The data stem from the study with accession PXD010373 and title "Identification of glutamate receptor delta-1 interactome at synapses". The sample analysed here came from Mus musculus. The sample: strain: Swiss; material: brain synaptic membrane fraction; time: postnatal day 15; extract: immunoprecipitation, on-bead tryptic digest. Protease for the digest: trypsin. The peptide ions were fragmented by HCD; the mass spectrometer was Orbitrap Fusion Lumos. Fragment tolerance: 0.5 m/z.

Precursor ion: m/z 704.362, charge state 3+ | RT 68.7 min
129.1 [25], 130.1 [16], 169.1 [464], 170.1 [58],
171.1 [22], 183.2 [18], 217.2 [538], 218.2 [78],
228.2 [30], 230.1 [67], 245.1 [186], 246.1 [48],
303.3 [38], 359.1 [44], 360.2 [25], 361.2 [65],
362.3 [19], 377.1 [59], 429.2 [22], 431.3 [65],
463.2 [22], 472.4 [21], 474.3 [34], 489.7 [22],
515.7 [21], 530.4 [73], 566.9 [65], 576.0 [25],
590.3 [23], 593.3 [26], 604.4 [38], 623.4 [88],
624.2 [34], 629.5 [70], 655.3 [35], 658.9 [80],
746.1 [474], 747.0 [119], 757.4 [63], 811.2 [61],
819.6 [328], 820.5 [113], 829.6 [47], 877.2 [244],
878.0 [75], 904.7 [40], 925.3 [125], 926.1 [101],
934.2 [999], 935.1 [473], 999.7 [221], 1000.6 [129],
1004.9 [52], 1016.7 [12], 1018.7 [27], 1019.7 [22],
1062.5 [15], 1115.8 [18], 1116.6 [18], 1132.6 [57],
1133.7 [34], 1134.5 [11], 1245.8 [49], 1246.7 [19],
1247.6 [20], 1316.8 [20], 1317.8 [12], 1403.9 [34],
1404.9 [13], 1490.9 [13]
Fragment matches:
mz,ion
303.3,y2 +RK
431.3,y3 +Q
530.4,y4 +V
629.5,y5 +V
757.4,y6 +Q
904.7,y7 +F
1018.7,y8 +N
1132.6,y9 +N
566.9,y9 2+
1245.8,y10 +L
1316.8,y11 +A
658.9,y11 2+
1403.9,y12 +S
1490.9,y13 +S
746.1,y13 2+
819.6,y14 2+ +F
877.2,y15 2+ +D
934.2,y16 2+ +N
999.7,y17 2+ +M
245.1,b2 +LM
359.1,b3 +N
474.3,b4 +D
129.1,y1-H2O
217.2,a2
593.3,a5
623.4,y10 2+ or y16 3+
925.3,y16-H2O 2+ or y16-NH3 2+
1019.7,y8 iso1
1133.7,y9 iso1
1246.7,y10 iso1
1317.8,y11 iso1
1404.9,y12 iso1
ID: LMNDFSSALNNFQVVQRK
Posterior probability: 99%
Mods: none
Chemical formula: C92H147N27O28S
Explained intensity: 62%
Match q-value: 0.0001
Taxon: Mus musculus
Observed mass: 2110.064 Da
Order not fixed by the main ion series: R17-K18